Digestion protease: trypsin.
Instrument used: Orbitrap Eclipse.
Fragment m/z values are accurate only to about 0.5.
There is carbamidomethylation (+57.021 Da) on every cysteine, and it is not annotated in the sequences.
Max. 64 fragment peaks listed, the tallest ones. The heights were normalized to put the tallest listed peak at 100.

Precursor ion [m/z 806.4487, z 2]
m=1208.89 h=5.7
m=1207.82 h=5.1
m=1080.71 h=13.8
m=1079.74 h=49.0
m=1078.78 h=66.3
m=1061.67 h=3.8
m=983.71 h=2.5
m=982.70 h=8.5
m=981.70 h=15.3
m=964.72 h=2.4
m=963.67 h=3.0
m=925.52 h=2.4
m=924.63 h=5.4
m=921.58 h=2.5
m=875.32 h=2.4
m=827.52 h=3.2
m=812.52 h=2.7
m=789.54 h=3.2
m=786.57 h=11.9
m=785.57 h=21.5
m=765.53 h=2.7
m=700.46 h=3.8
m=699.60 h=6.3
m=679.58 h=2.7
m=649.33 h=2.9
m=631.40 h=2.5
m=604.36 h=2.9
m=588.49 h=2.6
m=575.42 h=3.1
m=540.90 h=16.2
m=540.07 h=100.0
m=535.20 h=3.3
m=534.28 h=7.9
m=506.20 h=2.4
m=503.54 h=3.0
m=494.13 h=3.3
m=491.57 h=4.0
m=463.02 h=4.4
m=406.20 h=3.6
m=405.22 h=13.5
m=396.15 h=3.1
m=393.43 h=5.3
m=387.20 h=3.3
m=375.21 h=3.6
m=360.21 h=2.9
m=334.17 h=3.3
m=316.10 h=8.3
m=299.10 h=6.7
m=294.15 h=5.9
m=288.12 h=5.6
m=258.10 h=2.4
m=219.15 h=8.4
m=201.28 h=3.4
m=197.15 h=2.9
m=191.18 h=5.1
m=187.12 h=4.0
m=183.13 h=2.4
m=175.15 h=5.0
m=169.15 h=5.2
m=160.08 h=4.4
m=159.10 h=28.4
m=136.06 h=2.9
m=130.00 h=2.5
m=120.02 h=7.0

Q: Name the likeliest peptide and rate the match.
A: AFWEPPVPLSLSLR
Posterior probability: 99%

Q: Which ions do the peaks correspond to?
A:
ion	m/z
immonium W	159.10
y1	175.15
a2	191.18
b2-H2O	201.28
b2	219.15
y3	375.21
b3-H2O	387.20
y7^2+	393.43
b3	405.22
b3 M+1	406.20
b4	534.28
b4 M+1	535.20
y10^2+	540.07
y5	575.42
b5	631.40
y7	785.57
y7 M+1	786.57
b7	827.52
b8	924.63
b8 M+1	925.52
y9-H2O	963.67
y9	981.70
y9 M+1	982.70
y10-NH3	1061.67
y10	1078.78
y10 M+1	1079.74
y11	1207.82